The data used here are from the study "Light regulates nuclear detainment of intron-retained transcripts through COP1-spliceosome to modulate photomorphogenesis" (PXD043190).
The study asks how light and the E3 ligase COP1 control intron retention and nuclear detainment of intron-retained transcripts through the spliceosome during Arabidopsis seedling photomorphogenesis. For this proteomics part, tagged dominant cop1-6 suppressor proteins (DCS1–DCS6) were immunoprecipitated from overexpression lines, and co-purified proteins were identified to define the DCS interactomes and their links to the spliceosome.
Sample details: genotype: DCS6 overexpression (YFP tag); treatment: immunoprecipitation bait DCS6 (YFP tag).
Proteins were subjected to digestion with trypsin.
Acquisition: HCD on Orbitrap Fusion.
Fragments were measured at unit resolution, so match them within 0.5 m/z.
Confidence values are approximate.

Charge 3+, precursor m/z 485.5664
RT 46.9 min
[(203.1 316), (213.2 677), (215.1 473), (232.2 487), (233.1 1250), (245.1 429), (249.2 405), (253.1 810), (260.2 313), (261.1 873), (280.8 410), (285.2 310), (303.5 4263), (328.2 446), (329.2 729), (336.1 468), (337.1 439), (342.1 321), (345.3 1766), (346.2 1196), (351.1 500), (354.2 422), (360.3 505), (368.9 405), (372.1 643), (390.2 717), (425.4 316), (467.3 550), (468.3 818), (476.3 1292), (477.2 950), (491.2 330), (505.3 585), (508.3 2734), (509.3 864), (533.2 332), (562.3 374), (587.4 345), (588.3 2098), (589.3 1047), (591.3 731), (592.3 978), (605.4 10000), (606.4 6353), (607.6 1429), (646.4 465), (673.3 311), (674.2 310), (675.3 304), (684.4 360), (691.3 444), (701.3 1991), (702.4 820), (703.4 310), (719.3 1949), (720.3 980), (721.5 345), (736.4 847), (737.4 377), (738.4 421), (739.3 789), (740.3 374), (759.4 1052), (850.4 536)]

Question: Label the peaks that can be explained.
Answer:
y2 +GR: 232.2
y3 +L: 345.3
y4 +Y: 508.3
y5 +P: 605.4
y6 +M: 736.4
y6²⁺: 368.9
b2 +DH: 253.1
b3 +H: 390.2
b4 +D: 505.3
b6 +TL: 719.3
b7 +M: 850.4
y2-NH3: 215.1
y3-NH3: 328.2
y5-H2O: 587.4
b3-H2O: 372.1
b5-H2O: 588.3
b6-H2O: 701.3
b5²⁺ or y5²⁺: 303.5
y4 isotope: 509.3
b5-H2O isotope: 589.3
b6-H2O isotope: 702.4
b6 isotope: 720.3
y6 isotope: 737.4

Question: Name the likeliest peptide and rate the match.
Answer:
1. DHHDTLMPYLGR | 99%